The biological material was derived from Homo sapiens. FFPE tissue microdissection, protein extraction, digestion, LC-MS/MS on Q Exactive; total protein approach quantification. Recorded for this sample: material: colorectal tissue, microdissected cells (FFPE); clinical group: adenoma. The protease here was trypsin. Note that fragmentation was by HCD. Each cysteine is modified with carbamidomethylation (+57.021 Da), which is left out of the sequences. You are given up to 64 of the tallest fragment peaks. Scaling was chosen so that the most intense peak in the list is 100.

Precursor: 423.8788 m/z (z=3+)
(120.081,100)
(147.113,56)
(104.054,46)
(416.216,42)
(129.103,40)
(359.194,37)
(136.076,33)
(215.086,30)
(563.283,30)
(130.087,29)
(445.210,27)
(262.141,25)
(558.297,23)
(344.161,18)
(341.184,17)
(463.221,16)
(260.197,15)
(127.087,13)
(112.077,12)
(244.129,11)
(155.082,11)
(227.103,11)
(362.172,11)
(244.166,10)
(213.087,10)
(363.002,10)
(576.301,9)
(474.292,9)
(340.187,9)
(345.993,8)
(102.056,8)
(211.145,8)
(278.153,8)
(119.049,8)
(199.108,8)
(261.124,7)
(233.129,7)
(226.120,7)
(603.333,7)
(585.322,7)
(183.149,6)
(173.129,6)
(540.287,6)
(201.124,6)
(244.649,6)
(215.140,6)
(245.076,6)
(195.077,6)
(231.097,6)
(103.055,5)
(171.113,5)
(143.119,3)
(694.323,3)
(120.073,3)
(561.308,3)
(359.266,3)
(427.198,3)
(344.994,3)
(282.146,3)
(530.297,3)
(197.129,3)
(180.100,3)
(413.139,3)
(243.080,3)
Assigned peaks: 147.11 (y1 +K), 262.14 (y2 +D), 359.19 (y3 +P), 180.10 (y3^2+), 416.22 (y4 +G), 563.28 (y5 +F), 282.15 (y5^2+), 694.32 (y6 +M), 199.11 (b2 +TP), 362.17 (b3 +Y), 463.22 (b4 +T), 576.30 (b5 +I), 129.10 (y1-H2O), 130.09 (y1-NH3), 244.13 (y2-H2O), 341.18 (y3-H2O), 344.16 (b3-H2O), 445.21 (b4-H2O), 558.30 (b5-H2O), 171.11 (a2), 127.09 (internal GP-CO), 155.08 (internal GP), 197.13 (internal TI-H2O), 213.09 (internal PD), 215.14 (internal TI), 233.13 (internal PY-CO), 261.12 (internal PY), 104.05 (Imm-M), 120.08 (Imm-F), 136.08 (Imm-Y)
Candidates, best first:
1. TPYTIMFGPDK, very strong, 99%
Calculated monoisotopic mass: 1268.6111 Da
Precursor error: +2.7 ppm
Intensity explained: 72%
Backbone bonds with an ion: 9 of 10
From protein: Calnexin (CANX, P27824)
Location: 183-193
Organism: Homo sapiens
Order not fixed by the main ion series: T1-P2